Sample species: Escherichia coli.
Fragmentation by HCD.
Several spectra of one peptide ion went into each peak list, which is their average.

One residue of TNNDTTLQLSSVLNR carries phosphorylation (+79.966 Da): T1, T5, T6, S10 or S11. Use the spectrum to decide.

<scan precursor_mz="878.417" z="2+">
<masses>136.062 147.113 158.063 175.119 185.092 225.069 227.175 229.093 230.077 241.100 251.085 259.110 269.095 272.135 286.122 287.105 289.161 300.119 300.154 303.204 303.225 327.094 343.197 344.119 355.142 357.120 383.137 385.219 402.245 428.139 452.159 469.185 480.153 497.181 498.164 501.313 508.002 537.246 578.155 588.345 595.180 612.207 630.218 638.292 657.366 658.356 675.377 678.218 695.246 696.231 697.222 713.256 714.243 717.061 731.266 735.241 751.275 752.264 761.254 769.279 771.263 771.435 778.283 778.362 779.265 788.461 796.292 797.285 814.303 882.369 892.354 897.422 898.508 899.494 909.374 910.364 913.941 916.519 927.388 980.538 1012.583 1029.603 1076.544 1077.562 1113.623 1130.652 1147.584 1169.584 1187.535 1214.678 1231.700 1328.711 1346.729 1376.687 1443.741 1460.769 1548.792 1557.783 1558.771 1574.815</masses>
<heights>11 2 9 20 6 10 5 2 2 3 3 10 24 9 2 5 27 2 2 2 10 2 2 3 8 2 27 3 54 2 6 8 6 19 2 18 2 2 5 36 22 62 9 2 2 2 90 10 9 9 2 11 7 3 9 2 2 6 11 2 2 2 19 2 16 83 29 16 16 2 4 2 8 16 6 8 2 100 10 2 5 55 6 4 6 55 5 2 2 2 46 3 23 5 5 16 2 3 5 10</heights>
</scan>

ion(s): y11 at 1231.700, y12 at 1346.729 and y13 at 1460.769 | fits: T1 | does not fit: T5. The assignment to T1 agrees with y10 at 1130.652, y11 at 1231.700 and y12 at 1346.729, while the assignment to T6 does not. The signal assigned to y6 at 675.377, y7 at 788.461 and y8 at 916.519 is compatible with T1 and not with S10. The modified residue is T1: T[+79.9663]NNDTTLQLSSVLNR.

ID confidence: almost certain, 99%
Interpreted peaks: 175.119 is y1, 289.161 is y2, 402.245 is y3, 501.313 is y4, 588.345 is y5, 675.377 is y6, 788.461 is y7, 916.519 is y8, 1029.603 is y9, 1130.652 is y10, 1231.700 is y11, 1346.729 is y12, 1460.769 is y13, 1574.815 is y14, 272.135 is y2-17, 385.219 is y3-17, 657.366 is y6-18, 658.356 is y6-17, 771.435 is y7-17, 898.508 is y8-18, 899.494 is y8-17, 1012.583 is y9-17, 1113.623 is y10-17, 1214.678 is y11-17, 1328.711 is y12-18, 1443.741 is y13-17, 1557.783 is y14-17, 229.093 is internal-NN, 230.077 is internal-ND, 343.197 is internal-TLQ, 344.119 is internal-NND, 1558.771 is y14-17 iso1